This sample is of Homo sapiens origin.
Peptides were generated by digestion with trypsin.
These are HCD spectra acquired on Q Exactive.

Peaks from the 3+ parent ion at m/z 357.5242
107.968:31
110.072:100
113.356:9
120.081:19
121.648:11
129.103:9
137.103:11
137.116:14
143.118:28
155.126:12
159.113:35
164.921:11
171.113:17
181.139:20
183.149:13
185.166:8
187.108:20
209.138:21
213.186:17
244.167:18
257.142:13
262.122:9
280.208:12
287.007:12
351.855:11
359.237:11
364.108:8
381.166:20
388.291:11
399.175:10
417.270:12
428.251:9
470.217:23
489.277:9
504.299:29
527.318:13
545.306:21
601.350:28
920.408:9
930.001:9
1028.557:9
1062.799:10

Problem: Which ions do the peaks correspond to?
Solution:
m/z 181.14: y1
m/z 280.21: y2
m/z 417.27: y3
m/z 209.14: y3²⁺
m/z 504.30: y4
m/z 601.35: y5
m/z 399.18: b3
m/z 470.22: b4
m/z 381.17: b3-H2O
m/z 257.14: a2
m/z 351.86: prec-NH3³⁺
m/z 110.07: immonium H
m/z 120.08: immonium F

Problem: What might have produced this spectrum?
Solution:
1) HFNAPSHVR[Label:13C(6)] (99%)

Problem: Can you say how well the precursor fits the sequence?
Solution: Theoretical m/z = 357.5244, thus error = -0.5 ppm.

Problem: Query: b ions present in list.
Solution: b3 and b4.

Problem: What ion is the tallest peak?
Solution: mz=110.072; ion=immonium H; description=the immonium ion of histidine

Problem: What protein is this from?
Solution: Ribosomal protein uL24-like (RPL26L1, Q9UNX3), residues 18 to 26.